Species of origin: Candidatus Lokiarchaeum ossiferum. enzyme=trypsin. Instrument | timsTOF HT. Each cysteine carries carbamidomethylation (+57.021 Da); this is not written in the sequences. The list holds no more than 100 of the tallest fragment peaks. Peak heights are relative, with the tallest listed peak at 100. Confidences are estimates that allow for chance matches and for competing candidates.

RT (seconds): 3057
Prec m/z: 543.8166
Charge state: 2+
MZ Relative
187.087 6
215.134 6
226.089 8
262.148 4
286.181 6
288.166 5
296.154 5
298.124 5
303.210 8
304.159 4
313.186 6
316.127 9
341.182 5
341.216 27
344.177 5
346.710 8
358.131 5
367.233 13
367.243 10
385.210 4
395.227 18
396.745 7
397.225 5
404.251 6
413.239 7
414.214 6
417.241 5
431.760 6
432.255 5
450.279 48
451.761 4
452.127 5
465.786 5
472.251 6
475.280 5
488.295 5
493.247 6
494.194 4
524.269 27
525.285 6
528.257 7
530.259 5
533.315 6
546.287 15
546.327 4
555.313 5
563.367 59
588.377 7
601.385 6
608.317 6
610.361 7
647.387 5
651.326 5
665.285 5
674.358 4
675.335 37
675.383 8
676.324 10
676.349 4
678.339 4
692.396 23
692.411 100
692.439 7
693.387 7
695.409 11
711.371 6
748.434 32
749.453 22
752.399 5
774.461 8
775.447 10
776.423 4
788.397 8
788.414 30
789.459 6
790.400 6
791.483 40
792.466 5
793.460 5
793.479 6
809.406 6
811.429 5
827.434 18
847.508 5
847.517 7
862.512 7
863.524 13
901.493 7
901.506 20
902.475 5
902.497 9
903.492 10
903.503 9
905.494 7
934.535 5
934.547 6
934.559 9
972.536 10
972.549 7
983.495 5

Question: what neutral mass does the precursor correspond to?
First m/z − 1.00728, then × 2: 1085.619 Da.

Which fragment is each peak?
| m/z | ion |
|---|---|
| 303.210 | y2 |
| 450.279 | y3 |
| 563.367 | y4 |
| 692.411 | y5 |
| 346.710 | y5^2 |
| 791.483 | y6 |
| 862.512 | y7 |
| 431.760 | y7^2 |
| 488.295 | y8^2 |
| 395.227 | b4 |
| 524.269 | b5 |
| 675.383 | y5-NH3 |
| 774.461 | y6-NH3 |
| 367.233 | a4 |
| 413.239 | internal-LAVE |

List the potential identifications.
1. (-17.03)-QLAVEIFKR, probability 99%

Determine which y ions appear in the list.
y2, y3, y4, y5, y6, y7 and y8.

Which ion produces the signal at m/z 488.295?
The peak at m/z 488.295 belongs to y8^2, i.e. the last 8 residues (LAVEIFKR), charge 2+.

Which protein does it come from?
GTP-binding protein (NEF87_002033, A0ABY6HQG9), residues 304 to 312.